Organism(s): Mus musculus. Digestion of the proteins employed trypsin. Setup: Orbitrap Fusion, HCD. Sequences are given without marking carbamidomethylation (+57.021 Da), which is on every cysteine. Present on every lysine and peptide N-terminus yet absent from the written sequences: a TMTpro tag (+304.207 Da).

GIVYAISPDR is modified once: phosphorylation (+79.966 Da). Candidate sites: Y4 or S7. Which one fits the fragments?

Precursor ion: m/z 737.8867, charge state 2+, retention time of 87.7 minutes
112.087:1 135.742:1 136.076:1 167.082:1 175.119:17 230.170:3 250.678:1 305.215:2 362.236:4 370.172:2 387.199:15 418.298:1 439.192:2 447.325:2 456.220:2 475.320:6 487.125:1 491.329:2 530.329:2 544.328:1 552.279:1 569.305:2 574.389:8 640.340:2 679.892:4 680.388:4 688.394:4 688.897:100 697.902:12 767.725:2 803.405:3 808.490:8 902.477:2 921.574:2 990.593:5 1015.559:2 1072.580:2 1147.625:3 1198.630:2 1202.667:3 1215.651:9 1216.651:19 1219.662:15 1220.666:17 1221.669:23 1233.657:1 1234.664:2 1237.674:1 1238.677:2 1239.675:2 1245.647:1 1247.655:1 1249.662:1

What is seen for b5 at 808.490 and b6 at 921.574 fits S7 and does not fit Y4. With the modification at S7, the peptide reads GIVYAIS[+79.9663]PDR.

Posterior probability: 0.99
Assigned peaks:
175.119  y1
387.199  y3
362.236  b1
475.320  b2
574.389  b3
808.490  b5
921.574  b6
370.172  y3-NH3
456.220  y4-H3PO4
569.305  y5-H3PO4
640.340  y6-H3PO4
803.405  y7-H3PO4
902.477  y8-H3PO4
1015.559  y9-H3PO4
990.593  b7-H3PO4
1202.667  b9-H3PO4
447.325  a2
688.897  parent-H3PO4²⁺
112.087  imm(R-NH3)
136.076  imm(Y)
305.215  cleaved tag